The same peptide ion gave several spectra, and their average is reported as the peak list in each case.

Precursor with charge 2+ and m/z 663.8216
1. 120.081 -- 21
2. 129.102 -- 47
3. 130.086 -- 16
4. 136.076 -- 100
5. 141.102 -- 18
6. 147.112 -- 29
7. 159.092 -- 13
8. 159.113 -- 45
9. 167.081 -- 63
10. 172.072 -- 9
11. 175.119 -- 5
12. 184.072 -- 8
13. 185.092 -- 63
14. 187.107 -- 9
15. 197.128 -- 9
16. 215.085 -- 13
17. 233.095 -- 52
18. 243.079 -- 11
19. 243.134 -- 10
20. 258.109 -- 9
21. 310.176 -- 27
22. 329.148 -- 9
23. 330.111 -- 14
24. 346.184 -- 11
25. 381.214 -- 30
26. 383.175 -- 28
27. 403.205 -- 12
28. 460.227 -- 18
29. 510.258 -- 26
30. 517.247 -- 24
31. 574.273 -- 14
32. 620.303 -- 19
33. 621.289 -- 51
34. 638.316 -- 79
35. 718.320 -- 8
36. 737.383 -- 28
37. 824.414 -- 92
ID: NKEMSVQEAYK (confident, 98%)
Molecular formula: C56H91N15O20S; Calculated mass: 1325.6286 Da; Intensity explained: 59%; Cleavages seen: 7 of 10; Source protein: Desmoplakin (DSP, P15924); Residues: 2474-2484; Protein's organism: Homo sapiens; Order taken from the database: N1-M4
Labelled peaks: [(129.10, "y1-H2O"), (130.09, "y1-NH3"), (136.08, "immonium Y"), (147.11, "y1"), (159.11, "int. SV-CO"), (187.11, "int. SV"), (258.11, "int. QE"), (310.18, "y2"), (329.15, "int. QEA"), (381.21, "y3"), (510.26, "y4"), (620.30, "y5-H2O"), (621.29, "y5-NH3"), (638.32, "y5"), (737.38, "y6"), (824.41, "y7")]

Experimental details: The sample was obtained from Homo sapiens. Fragmented using HCD.